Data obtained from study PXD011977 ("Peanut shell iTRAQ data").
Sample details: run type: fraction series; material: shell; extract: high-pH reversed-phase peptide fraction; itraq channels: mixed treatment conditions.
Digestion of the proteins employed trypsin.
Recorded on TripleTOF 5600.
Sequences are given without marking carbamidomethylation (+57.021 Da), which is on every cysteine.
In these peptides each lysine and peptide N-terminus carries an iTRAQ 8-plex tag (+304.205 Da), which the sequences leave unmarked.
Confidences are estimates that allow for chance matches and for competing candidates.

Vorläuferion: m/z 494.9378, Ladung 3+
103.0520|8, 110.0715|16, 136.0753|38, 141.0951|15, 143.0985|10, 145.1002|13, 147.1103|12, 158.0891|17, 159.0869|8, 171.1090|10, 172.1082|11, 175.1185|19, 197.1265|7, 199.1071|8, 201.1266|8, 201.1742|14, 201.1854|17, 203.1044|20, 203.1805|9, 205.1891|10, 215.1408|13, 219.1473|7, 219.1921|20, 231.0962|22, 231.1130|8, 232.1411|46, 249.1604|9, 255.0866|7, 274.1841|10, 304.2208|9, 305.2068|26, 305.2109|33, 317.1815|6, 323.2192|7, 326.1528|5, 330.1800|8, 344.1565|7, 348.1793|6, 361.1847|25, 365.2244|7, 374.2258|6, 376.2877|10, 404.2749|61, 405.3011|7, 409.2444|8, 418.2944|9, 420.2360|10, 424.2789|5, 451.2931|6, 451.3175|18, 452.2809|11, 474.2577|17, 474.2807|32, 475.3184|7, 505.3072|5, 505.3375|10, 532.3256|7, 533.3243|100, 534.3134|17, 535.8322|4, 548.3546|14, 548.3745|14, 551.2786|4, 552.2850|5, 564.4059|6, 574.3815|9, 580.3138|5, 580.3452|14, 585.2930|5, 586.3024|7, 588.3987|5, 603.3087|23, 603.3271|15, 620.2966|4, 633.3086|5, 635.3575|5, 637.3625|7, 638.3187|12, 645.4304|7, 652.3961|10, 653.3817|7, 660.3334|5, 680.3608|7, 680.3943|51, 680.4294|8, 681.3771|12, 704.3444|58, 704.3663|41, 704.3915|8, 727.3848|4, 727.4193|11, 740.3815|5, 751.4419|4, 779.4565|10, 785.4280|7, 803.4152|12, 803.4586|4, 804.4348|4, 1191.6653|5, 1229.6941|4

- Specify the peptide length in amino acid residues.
  Length: 10 residues.

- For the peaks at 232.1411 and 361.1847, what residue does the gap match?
  Spacing 129.0436 -> glutamate (E), residue mass 129.0426.

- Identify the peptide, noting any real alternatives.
  VEFVTEIEGR 99%

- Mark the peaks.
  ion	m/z
b2	533.3243
b1	404.2749
b3	680.3943
y2	232.1411
y6	704.3663
whole tag	305.2109
y3	361.1847
y5	603.3087
y1	175.1185
y4	474.2577
y7	803.4152
a1	376.2877
b4	779.4565
a3	652.3961
a2	505.3375
y3-NH3	344.1565
y7-H2O	785.4280
y5-H2O	585.2930

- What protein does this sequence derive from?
  Ferredoxin thioredoxin reductase alpha chain domain-containing protein (Ahy_B05g074410, A0A444YYT2), residues 138 to 147.

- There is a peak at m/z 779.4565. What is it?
  m/z 779.4565 is identified as b4, representing the first 4 residues (VEFV), charge 1+.